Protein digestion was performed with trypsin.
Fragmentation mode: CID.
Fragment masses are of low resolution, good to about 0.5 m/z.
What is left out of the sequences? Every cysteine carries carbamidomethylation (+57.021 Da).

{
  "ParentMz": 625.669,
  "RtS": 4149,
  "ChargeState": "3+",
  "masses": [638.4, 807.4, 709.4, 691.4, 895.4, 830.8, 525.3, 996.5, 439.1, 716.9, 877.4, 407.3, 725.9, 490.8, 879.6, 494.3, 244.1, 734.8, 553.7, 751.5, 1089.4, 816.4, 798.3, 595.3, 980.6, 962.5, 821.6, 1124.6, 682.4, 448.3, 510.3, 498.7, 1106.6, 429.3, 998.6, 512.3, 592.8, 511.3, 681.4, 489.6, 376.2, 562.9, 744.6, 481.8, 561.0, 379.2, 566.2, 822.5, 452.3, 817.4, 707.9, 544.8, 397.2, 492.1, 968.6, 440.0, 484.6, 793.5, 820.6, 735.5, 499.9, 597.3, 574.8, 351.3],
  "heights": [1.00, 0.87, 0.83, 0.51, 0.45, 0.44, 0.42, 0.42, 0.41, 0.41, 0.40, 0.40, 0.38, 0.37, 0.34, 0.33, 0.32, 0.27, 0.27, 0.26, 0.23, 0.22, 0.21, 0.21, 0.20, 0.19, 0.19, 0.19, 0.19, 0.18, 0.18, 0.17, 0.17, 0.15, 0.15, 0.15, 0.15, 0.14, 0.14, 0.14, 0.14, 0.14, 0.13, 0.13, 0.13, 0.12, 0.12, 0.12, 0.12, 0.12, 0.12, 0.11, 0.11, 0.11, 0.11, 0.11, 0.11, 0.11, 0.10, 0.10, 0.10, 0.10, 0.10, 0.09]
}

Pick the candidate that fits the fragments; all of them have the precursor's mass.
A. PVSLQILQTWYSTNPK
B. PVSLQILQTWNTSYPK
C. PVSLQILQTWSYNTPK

Choose B, PVSLQILQTWNTSYPK. Looking at matched b and y ions, we get 14 for A, 17 for B and 14 for C.

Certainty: confident
Peak annotations:
mz,ion
244.1,y2
379.2,b4-H2O
397.2,b4
407.3,y3
448.3,y7++
481.8,b9-H2O++
490.8,b9++
494.3,y4
498.7,y8++
525.3,b5
562.9,y9++
574.8,b10-H2O++
595.3,y5
638.4,b6
682.4,b12-H2O++
691.4,b12++
709.4,y6
725.9,b13-H2O++
734.8,b13++
751.5,b7
807.4,b14-H2O++
816.4,b14++
877.4,y7-H2O
879.6,b8
895.4,y7
962.5,b9-H2O
980.6,b9
996.5,y8
1124.6,y9